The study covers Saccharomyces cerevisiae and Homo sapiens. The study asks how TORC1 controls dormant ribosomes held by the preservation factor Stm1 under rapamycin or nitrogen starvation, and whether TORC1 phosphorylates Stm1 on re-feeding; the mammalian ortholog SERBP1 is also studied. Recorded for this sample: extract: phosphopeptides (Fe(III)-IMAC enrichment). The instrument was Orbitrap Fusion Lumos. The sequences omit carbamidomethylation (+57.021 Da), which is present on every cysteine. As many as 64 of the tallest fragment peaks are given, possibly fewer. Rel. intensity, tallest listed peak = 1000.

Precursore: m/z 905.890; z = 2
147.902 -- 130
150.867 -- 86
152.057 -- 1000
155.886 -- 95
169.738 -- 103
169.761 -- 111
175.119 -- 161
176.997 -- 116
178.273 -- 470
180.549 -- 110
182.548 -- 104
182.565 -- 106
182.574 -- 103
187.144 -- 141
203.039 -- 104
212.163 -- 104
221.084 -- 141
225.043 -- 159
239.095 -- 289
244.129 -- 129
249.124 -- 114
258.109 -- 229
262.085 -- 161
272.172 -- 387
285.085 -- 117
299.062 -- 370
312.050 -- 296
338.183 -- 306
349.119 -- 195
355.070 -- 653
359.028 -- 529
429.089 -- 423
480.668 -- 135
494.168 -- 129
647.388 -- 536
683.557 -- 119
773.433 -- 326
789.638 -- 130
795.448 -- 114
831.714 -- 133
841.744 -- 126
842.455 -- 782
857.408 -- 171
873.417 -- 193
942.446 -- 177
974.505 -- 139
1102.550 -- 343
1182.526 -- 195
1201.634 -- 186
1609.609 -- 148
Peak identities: y_1 +R 175.12; y_2 +Y 338.18; y_5 +PLV 647.39; y_8 +AGS[Phospho] 942.45; b_2 +TC 262.09; b_3 +S 349.12; y_7-H3PO4 773.43; y_10-H3PO4 1102.55; y_10-H2O 1182.53; b_4-H2O 494.17; int. EAG 258.11
Proposed peptides:
- TCSYVEEAGS[Phospho]PLVYR	0.99
Modified residues: phosphorylation on S10
Molecular formula: C75H116N19O29PS
Share of listed intensity explained: 24%